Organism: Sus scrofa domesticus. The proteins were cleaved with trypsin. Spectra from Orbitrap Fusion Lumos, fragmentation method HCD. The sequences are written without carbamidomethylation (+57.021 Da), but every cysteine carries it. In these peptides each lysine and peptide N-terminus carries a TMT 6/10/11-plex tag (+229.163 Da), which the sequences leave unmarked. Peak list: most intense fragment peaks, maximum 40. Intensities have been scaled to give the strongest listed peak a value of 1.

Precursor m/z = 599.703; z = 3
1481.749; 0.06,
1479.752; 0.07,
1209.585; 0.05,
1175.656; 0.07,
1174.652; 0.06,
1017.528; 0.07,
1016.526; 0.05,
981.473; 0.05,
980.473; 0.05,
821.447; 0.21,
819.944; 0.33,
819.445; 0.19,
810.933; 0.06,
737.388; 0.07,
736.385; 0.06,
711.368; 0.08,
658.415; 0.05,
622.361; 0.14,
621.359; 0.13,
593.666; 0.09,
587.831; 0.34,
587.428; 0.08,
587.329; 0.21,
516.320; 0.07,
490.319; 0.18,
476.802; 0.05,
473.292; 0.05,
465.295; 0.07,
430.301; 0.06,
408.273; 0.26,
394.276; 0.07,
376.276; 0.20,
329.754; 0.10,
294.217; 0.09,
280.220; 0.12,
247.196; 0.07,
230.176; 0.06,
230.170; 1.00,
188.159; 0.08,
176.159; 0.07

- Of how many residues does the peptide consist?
  Length: 9 residues.

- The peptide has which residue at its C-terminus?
  K = lysine.

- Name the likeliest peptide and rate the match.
  IKDHLQNNK - 98%

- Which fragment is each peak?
  230.170	whole tag
376.276	y1
408.273	b3²⁺
473.292	y2-NH3
476.802	b4²⁺
490.319	y2
587.329	y3-NH3

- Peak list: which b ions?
  b3 and b4.

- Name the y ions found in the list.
  y1 and y2.